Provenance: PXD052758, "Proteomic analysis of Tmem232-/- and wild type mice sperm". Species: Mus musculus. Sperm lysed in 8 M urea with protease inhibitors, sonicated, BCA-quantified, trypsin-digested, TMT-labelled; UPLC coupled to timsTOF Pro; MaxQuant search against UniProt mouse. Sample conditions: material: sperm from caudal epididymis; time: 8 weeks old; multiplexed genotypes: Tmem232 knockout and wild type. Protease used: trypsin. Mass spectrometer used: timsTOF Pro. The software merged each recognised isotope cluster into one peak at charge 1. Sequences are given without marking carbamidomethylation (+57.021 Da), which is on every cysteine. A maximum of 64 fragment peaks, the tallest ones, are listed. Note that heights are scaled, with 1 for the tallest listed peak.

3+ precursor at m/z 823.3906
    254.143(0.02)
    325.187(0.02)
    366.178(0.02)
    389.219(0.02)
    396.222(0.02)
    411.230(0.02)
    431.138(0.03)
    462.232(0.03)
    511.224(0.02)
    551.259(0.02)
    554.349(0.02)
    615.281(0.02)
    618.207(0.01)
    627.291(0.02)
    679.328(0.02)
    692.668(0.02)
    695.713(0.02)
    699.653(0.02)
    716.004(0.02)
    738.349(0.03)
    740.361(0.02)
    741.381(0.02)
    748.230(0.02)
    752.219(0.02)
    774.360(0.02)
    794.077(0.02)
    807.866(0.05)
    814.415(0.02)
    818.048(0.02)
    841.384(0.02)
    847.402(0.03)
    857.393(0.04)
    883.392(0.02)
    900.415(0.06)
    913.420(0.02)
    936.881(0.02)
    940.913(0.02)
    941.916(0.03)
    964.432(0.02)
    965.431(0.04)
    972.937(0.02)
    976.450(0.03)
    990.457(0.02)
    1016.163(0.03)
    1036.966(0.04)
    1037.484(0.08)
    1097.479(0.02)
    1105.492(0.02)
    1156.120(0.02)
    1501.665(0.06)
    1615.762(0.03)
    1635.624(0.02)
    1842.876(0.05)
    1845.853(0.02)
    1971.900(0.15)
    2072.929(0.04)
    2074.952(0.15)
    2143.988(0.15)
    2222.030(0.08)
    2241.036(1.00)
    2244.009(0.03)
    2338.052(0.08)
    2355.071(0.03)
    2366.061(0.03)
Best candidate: LNPATEEVICHVEEGDKADVDK
Posterior probability: 99%
Also possible: none found
Modifications: only the fixed ones
Chemical formula: C103H166N28O40S
Intensity explained: 61%
Bond coverage: 12 of 21
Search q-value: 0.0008
Peak identities: 847.402 = y8+, 976.450 = y9+ +E, 1105.492 = y10+ +E, 1501.665 = y13+ +CHV, 807.866 = y14++ +I, 857.393 = y15++ +V, 1842.876 = y16+ +E, 1971.900 = y17+ +E, 2072.929 = y18+ +T, 1036.966 = y18++, 2143.988 = y19+ +A, 2241.036 = y20+ +P, 2355.071 = y21+ +N, 325.187 = b3+ +LNP, 396.222 = b4+ +A, 913.420 = y16-NH3++, 2338.052 = y21-NH3+, 738.349 = b13-NH3++, 431.138 = int(EEGD), 627.291 = int(PATEEV)